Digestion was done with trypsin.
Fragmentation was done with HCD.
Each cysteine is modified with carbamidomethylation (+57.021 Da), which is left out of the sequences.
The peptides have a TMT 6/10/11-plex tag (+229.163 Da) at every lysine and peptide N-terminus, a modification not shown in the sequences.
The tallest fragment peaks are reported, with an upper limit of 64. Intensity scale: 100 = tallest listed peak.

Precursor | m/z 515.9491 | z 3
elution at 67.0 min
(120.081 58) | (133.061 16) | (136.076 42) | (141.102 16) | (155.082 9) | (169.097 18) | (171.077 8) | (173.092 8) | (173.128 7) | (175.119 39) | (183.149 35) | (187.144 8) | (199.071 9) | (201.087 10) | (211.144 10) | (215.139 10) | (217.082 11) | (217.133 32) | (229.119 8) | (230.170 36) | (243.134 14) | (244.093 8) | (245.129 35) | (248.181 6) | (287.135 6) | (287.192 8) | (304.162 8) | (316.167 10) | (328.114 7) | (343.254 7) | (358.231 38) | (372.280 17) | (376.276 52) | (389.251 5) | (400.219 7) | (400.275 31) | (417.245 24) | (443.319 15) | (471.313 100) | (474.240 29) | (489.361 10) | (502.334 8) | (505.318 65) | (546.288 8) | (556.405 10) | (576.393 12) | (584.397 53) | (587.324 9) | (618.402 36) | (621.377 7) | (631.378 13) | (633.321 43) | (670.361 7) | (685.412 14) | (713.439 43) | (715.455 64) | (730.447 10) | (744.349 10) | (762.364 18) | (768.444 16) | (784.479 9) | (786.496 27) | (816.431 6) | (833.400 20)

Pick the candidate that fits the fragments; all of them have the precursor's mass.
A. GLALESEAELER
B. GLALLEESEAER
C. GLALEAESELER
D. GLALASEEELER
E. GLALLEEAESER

C, i.e. GLALEAESELER. The counts of b and y ions that match are 10 for A, 6 for B, 13 for C, 8 for D and 6 for E.

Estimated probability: 99%
Explained peaks:
| m/z | ion |
|---|---|
| 175.119 | y1 |
| 230.170 | intact tag |
| 287.135 | y2-NH3 |
| 287.192 | b1 |
| 304.162 | y2 |
| 372.280 | a2 |
| 400.219 | y3-NH3 |
| 400.275 | b2 |
| 417.245 | y3 |
| 443.319 | a3 |
| 471.313 | b3 |
| 546.288 | y4 |
| 556.405 | a4 |
| 584.397 | b4 |
| 633.321 | y5 |
| 713.439 | b5 |
| 744.349 | y6-H2O |
| 762.364 | y6 |
| 784.479 | b6 |
| 833.400 | y7 |